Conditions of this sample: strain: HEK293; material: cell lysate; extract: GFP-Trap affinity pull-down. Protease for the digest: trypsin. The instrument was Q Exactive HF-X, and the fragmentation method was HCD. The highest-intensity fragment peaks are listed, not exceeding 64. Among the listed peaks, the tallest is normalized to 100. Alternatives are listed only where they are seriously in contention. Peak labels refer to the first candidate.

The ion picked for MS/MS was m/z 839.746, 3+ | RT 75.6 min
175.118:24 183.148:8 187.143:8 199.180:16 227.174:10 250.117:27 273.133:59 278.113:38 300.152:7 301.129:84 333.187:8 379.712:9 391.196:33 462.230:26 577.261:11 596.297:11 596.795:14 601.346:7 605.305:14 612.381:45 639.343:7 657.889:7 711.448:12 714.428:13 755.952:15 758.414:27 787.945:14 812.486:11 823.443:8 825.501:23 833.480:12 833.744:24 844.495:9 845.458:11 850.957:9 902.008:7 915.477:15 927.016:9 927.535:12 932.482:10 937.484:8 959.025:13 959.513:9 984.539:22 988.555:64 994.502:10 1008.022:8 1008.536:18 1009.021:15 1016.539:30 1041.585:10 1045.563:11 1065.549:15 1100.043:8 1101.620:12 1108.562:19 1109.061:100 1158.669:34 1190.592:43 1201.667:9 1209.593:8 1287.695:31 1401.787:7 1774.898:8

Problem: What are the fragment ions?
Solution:
y1+: 175.118
y3+: 333.187
y4+: 462.230
y5+: 577.261
y15++: 850.957
y16++: 915.477
y17++: 1008.536
y18++: 1065.549
y19++: 1109.061
y20++: 1190.592
b2+: 301.129
y19-H2O++: 1100.043
a2+: 273.133
precursor-H2O+++: 833.744

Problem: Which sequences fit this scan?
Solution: HYSNWETVLILEELRGDEGTR
Estimated confidence: near certain

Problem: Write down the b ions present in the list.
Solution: b2.

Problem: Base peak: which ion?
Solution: Identity of m/z 1109.061: y19++ - the last 19 residues (SNWETVLILEELRGDEGTR), charge 2+.